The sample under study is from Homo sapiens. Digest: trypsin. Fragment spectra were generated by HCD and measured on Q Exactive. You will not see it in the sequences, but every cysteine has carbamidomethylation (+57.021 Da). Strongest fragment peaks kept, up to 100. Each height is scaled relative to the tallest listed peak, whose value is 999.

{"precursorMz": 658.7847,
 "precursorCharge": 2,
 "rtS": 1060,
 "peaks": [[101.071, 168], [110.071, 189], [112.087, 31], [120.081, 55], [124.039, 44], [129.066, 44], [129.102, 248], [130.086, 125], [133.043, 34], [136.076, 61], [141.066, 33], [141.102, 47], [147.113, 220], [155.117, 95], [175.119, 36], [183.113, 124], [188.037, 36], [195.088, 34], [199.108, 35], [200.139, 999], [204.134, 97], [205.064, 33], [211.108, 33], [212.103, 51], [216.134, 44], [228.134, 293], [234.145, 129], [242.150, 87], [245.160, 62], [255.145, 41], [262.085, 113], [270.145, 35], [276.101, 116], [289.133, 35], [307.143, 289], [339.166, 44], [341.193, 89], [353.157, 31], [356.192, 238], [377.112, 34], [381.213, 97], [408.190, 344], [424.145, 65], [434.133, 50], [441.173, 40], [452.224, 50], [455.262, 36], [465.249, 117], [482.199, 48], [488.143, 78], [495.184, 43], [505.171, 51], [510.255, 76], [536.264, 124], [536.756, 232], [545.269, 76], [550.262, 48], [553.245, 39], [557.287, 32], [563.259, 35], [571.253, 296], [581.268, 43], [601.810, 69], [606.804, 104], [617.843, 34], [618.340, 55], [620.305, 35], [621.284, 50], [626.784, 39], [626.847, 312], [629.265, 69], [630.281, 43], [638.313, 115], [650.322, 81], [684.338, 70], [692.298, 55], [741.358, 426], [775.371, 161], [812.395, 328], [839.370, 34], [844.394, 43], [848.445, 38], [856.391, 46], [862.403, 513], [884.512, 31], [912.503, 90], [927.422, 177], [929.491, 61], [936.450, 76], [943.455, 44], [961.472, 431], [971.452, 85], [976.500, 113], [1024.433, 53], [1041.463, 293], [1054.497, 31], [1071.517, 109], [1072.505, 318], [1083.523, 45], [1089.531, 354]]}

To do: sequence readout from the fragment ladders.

Precursor at m/z 658.7847 and 2+, hence neutral mass 1315.555 Da.

y-ion series, C-terminus onward, starting at 19.018 (water plus a proton):
y1 147.113: +128.095 = K
y2 307.143: +160.030 = C(+57.02)
y3 408.190: +101.047 = T
y4 571.253: +163.063 = Y
y5 684.338: +113.085 = L/I
y6 741.358: +57.020 = G
y7 812.395: +71.037 = A
y8 927.422: +115.027 = D
y9 1041.463: +114.041 = N
From: last y ion; to: whole peptide (MH+); difference: 275.10 = maybe M(+15.99) + Q; order not shown

The b series is read from the N-terminus and starts from a proton (1.007):
b 129.066: +128.059 = maybe Q, or A + G; order not shown
b 276.101: +147.035 = M(+15.99)
b 505.171: +229.070 = maybe D + N; order not shown

Combined: [128.059]M(+15.99)NDAGLYTCK. These steps give only the mass of each gap. Any L could be I.

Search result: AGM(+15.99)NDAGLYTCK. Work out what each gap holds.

AG weighs 128.059, for the gap of 128.059.
Peptide mass: 1315.554 Da (calculated).

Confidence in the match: 99%
Peak identities: 147.113 y(1) +K | 307.143 y(2) +C | 408.190 y(3) +T | 571.253 y(4) +Y | 684.338 y(5) +L | 741.358 y(6) +G | 812.395 y(7) +A | 927.422 y(8) +D | 1041.463 y(9) +N | 129.066 b(2) +AG | 276.101 b(3) +M(+15.99) | 505.171 b(5) +ND | 129.102 y(1)-H2O | 130.086 y(1)-NH3 | 289.133 y(2)-H2O | 553.245 y(4)-H2O | 1024.433 y(9)-NH3 | 212.103 b(3)-CH4SO | 441.173 b(5)-CH4SO | 488.143 b(5)-NH3 | 101.071 a(2) | 626.784 p-CH4SO 2+ | 242.150 internal-AGL | 377.112 internal-M(+15.99)ND | 434.133 internal-GM(+15.99)ND | 133.043 immonium C(cam) | 136.076 immonium Y
Likely also present: NIQVSHQEFSK (2+, m/z 658.83): 228.134 b(2) | 234.145 y(2) | 356.192 b(3) | 381.213 y(3) | 455.262 b(4) | 510.255 y(4) | 638.313 y(5) | 775.371 y(6) | 862.403 y(7) | 936.450 b(8) | 961.472 y(8) | 1083.523 b(9) | 1089.531 y(9)